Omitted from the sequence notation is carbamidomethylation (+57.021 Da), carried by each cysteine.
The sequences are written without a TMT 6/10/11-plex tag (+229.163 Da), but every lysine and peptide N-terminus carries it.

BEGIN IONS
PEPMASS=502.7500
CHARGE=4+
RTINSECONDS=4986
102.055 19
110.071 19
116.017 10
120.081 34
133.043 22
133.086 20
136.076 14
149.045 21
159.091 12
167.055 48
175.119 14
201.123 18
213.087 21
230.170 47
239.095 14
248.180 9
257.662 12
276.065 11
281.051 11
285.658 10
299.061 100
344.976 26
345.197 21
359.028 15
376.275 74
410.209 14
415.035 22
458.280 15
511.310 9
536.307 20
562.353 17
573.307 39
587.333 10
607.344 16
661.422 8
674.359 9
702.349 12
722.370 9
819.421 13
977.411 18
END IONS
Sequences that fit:
#1 DIDECDIVPDACK 99%
PTMs: only the fixed ones; Chemical formula: C78[13C]8H140N18[15N]2O30S2; Mass error: +0.7 ppm; Intensity explained: 39%; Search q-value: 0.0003; From protein: EGF-containing fibulin-like extracellular matrix protein 1 (EFEMP1, A0A8I3NN27); Precursor neutral mass: 2006.971 Da
Peak assignments: 102.055: E immonium, 133.043: C(cam) immonium, 230.170: tag ion, 345.197: b1, 376.275: y1, 458.280: b2, 536.307: y2, 573.307: b3, 607.344: y3, 674.359: a4, 702.349: b4, 722.370: y4, 819.421: y5, 977.411: b6

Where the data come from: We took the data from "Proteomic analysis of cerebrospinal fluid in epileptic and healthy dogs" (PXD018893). Sampled organism(s): Canis lupus familiaris. Conditions of this sample: material: cerebrospinal fluid. Enzymatic digestion was performed using trypsin. Acquired on Q Exactive Plus.